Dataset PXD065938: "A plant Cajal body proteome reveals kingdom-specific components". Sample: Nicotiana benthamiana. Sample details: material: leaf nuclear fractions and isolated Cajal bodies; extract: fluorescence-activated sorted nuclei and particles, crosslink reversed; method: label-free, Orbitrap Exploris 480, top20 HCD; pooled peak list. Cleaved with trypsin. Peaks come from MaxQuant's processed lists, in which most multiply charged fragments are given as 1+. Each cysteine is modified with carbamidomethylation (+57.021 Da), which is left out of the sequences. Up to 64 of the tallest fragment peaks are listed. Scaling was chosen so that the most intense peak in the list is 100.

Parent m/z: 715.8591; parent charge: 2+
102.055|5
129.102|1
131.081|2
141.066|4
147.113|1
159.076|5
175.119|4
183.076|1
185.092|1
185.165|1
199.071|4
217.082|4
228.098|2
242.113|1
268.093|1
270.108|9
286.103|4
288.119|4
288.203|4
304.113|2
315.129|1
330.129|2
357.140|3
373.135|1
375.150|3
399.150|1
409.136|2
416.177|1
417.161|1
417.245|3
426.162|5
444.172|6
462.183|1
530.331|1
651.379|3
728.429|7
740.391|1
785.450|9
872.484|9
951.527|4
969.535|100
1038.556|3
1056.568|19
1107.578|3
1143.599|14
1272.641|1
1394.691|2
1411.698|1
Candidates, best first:
1) ASESSPSGPTLEIR, almost certain, 99%
Mods: none; Chemical formula: C59H99N17O24; Error: -0.9 ppm; Intensity explained: 87%; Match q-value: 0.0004; Precursor neutral mass: 1429.704 Da
Peak annotations: 969.535 y_9, 1056.568 y_10, 1143.599 y_11, 785.450 y_7, 872.484 y_8, 270.108 b_3-H2O, 728.429 y_6, 444.172 b_5-H2O, 102.055 imm E, 159.076 b_2, 175.119 y_1, 141.066 b_2-H2O, 288.203 y_2, 199.071 int SE-H2O, 286.103 int SES-H2O, 951.527 y_9-H2O, 288.119 b_3, 217.082 int SE, 375.150 b_4, 357.140 b_4-H2O, 417.245 y_3, 1038.556 y_10-H2O, 131.081 a_2, 304.113 int SES, 1272.641 y_12, 185.092 int SP, 530.331 y_4, 462.183 b_5, 242.113 int PSG